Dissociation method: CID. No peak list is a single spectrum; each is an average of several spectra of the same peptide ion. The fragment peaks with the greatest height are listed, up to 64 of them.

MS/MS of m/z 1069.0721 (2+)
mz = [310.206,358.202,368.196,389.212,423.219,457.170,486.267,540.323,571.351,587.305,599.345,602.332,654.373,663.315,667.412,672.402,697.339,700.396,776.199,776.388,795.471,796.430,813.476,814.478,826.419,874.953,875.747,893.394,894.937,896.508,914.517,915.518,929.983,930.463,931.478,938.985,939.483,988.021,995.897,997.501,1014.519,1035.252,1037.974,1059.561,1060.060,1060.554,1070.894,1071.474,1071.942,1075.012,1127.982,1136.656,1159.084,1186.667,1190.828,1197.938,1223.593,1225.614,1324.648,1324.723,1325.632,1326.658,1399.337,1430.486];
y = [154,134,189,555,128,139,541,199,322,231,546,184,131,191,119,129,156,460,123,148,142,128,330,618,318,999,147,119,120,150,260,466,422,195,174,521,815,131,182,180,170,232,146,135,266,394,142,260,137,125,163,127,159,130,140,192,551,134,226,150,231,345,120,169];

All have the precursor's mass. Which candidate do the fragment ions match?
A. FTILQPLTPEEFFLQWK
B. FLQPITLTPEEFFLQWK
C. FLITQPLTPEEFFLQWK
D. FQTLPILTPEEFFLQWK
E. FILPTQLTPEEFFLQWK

B, FLQPITLTPEEFFLQWK.

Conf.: 0.99
Ion assignments:
y14^2 874.953
y15^2 isotope 939.483
b3 389.212
y9 1223.593
b5 599.345
b4 486.267
y15^2 938.985
b6 700.396
y15-H2O^2 929.983
precursor-NH3^2 1060.554
b7 813.476
a5 571.351
y13^2 826.419
precursor-H2O^2 1060.060
b8 914.517
y10 isotope 1325.632
y10 1324.648
y15-NH3^2 930.463
y7 997.501
b8-H2O 896.508
b7-H2O 795.471
a6 672.402